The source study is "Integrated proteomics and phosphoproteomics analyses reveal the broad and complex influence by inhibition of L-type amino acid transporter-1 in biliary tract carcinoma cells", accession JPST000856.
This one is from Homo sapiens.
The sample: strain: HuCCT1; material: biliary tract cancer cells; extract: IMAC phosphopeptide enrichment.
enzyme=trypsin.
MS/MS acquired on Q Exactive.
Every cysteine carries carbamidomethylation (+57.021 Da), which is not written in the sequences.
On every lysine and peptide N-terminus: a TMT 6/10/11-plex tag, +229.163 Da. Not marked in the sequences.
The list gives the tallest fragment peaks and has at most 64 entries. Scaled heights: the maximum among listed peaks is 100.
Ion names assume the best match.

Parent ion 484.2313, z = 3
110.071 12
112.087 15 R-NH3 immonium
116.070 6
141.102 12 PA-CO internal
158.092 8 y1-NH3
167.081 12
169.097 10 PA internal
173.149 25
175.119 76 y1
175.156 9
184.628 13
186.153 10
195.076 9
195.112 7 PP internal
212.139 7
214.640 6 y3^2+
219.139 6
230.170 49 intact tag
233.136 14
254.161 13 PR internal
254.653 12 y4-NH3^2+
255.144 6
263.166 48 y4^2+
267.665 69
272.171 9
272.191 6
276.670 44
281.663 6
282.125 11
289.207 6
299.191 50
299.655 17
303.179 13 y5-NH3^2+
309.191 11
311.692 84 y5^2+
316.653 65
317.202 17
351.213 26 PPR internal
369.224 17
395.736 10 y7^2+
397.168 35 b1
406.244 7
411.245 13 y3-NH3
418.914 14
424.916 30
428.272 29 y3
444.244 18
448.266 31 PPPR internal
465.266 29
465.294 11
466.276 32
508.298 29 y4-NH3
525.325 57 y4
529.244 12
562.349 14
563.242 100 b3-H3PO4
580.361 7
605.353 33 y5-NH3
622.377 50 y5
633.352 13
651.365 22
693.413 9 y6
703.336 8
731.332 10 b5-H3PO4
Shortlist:
1. S(+79.97)PS(+79.97)PAPPPRR | 99%
Modifications: phosphorylation on S1 and phosphorylation on S3
Calculated mass: 1449.6734 Da
Precursor error: -0.9 ppm
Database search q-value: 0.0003
Protein: Serine/arginine repetitive matrix protein 1 (SRRM1, Q8IYB3)
Position in protein: 560-569
Neutral mass: 1449.672 Da
Stretches of unproven order: P2-S3, P8-R9